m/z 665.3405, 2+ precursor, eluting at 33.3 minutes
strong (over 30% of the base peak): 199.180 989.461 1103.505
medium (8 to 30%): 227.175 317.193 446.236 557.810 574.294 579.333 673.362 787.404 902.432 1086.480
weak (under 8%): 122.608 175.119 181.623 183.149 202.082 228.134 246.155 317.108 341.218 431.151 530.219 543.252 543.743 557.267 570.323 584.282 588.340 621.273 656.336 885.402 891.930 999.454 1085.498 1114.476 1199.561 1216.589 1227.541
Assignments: 175.119 -> y1 | 246.155 -> y2 | 317.193 -> y3 | 446.236 -> y4 | 574.294 -> y5 | 673.362 -> y6 | 787.404 -> y7 | 902.432 -> y8 | 989.461 -> y9 | 1103.505 -> y10 | 1216.589 -> y11 | 227.175 -> b2 | 341.218 -> b3 | 557.267 -> y5-NH3 | 885.402 -> y8-NH3 | 1085.498 -> y10-H2O | 1086.480 -> y10-NH3 | 543.252 -> y10-H2O²⁺ | 543.743 -> y10-NH3²⁺ | 1199.561 -> y11-NH3 | 199.180 -> a2 | 656.336 -> precursor-H2O²⁺ | 202.082 -> int. NS | 228.134 -> int. IN | 317.108 -> int. NSD | 431.151 -> int. NSDN
Proposed peptides:
#1 IINSDNVQEAAR	0.99
Mods: none
Molecular formula: C54H92N18O21
Calculated monoisotopic mass: 1328.6684 Da
Mass error: -1.5 ppm
Bond coverage: 11 of 11
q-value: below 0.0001

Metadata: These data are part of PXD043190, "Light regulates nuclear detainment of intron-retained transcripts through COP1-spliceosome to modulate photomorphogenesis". Organism of origin: Arabidopsis thaliana. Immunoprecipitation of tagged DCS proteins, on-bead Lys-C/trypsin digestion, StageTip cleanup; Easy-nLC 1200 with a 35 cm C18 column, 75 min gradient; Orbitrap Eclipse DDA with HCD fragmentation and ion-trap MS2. Sample conditions: genotype: DCS1 overexpression (YFP tag); treatment: immunoprecipitation bait DCS1 (YFP tag). The enzyme used for digestion was trypsin. Tandem mass spectra were obtained by HCD.